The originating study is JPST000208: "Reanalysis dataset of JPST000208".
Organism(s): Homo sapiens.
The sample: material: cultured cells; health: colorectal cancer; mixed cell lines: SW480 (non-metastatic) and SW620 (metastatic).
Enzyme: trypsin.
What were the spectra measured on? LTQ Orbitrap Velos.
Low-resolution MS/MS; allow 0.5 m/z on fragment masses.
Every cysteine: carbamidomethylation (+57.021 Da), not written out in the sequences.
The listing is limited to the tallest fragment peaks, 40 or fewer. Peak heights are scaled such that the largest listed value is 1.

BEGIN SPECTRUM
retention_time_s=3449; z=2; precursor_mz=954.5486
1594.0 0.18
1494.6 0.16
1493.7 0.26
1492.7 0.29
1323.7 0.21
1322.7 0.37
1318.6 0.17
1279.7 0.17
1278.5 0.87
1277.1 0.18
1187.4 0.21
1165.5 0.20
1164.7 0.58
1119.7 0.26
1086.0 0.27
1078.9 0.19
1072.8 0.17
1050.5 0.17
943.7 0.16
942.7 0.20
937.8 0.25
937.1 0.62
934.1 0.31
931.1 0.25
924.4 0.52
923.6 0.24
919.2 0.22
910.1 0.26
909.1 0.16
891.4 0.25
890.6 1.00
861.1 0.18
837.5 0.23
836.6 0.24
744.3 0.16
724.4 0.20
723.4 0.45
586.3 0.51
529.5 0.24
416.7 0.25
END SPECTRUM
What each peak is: 890.6 y15^2, 1278.5 y11, 1164.7 y10, 586.3 y5, 723.4 y6, 1322.7 b11, 1492.7 b13 or y13, 836.6 y7, 529.5 y4, 1323.7 b11 M+1, 724.4 y6 M+1, 1165.5 y10 M+1, 1594.0 y14, 1279.7 y11 M+1, 1072.8 b9, 744.3 b6
Interpretation: KWTTLNSLQLHGLQLR
How sure: 99%
Lower-ranked matches: nothing close
Mods: none; Molecular formula: C86H142N26O23; Theoretical neutral mass: 1907.0741 Da; Mass error: +4.5 ppm; Source protein: RNA cytosine C(5)-methyltransferase NSUN2 (NSUN2, Q08J23); Residues: 286-301; Species: Homo sapiens; Precursor neutral mass: 1907.083 Da; Order not fixed by the main ion series: T3-L5, S7-Q9, L13-R16